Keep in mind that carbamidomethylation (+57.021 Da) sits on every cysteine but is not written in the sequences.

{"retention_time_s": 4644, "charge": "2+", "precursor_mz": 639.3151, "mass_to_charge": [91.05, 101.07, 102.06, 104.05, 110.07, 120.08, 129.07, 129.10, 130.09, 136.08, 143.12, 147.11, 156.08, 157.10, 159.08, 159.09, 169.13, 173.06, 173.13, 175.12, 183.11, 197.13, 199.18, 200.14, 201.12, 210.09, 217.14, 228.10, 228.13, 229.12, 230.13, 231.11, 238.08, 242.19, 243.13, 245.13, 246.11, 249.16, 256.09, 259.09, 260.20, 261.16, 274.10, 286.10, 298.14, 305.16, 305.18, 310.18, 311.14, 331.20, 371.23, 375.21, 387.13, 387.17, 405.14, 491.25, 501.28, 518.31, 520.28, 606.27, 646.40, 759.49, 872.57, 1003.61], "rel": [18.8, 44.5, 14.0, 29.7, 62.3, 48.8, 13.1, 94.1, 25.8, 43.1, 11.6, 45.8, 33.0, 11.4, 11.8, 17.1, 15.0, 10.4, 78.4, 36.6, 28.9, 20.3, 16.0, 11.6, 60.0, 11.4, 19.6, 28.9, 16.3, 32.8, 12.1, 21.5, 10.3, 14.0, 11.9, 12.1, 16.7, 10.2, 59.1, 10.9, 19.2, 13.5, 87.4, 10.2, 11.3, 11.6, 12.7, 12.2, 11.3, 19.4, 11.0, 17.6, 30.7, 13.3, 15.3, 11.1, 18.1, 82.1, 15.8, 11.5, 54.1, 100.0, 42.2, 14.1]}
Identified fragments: 102.06: E immonium; 104.05: M immonium; 129.10: y1-H2O; 130.09: y1-NH3; 147.11: y1; 201.12: a2; 229.12: b2; 242.19: y2-H2O; 260.20: y2; 298.14: b3-H2O; 371.23: y3-H2O; 520.28: y4
Interpretation: IDSAEEIMELK
Estimated confidence: strong, 90%
Other possibilities: none close
Mods: none
Elemental formula: C54H92N12O21S
Matched intensity: 22%
Backbone bonds with an ion: 4 of 10
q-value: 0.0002
Protein's organism: Staphylococcus aureus
Observed mass: 1276.616 Da
Residues whose order the peaks leave open: I1-D2, S3-I7, M8-E9
Likely co-fragmented peptide: DGTMILKPVFR, charge 2, m/z 638.86; its peaks: 173.06: b2; 175.12: y1; 274.10: b3; 405.14: b4; 518.31: y4; 646.40: y5; 759.49: y6; 872.57: y7; 1003.61: y8

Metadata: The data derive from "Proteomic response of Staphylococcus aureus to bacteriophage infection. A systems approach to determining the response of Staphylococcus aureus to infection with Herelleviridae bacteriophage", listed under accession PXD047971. Sampled organism(s): Staphylococcus aureus. Sample conditions: strain: SA191REV (sequence type 239); material: cells; medium: LB. Enzymatic digestion was performed using trypsin. The instrument was Q Exactive HF.